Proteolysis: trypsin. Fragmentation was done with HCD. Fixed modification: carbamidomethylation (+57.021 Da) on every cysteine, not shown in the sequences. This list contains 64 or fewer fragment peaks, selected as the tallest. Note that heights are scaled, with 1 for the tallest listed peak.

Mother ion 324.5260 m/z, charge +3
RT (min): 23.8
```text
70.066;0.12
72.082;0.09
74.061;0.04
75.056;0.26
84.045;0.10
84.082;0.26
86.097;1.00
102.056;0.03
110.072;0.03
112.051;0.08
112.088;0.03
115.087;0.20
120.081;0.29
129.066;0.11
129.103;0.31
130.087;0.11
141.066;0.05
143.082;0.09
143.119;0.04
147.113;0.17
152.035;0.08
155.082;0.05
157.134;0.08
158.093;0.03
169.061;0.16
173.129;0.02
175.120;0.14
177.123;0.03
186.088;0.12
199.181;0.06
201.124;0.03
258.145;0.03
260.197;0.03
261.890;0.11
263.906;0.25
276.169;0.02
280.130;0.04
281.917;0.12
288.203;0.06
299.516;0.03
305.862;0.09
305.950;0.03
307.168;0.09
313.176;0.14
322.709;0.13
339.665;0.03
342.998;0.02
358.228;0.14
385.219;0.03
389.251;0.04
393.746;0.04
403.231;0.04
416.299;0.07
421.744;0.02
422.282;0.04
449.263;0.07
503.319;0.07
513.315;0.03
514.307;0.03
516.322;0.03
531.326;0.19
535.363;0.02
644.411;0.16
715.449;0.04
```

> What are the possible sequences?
{"GQAALDRLK": "high"}

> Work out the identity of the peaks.
86.10 is Imm-L/I, 129.10 is y1-H2O, 84.08 is Imm-K-NH3, 531.33 is y4, 147.11 is y1, 169.06 is b2-NH3, 644.41 is y5, 358.23 is y6²⁺, 322.71 is y5²⁺, 186.09 is b2, 130.09 is y1-NH3, 84.05 is Imm-Q-NH3, 416.30 is y3, 449.26 is y8-NH3²⁺, 393.75 is y7²⁺, 715.45 is y6, 74.06 is y1²⁺, 260.20 is y2, 158.09 is a2, 112.09 is Imm-R-NH3, 513.32 is y4-H2O, 385.22 is int LDR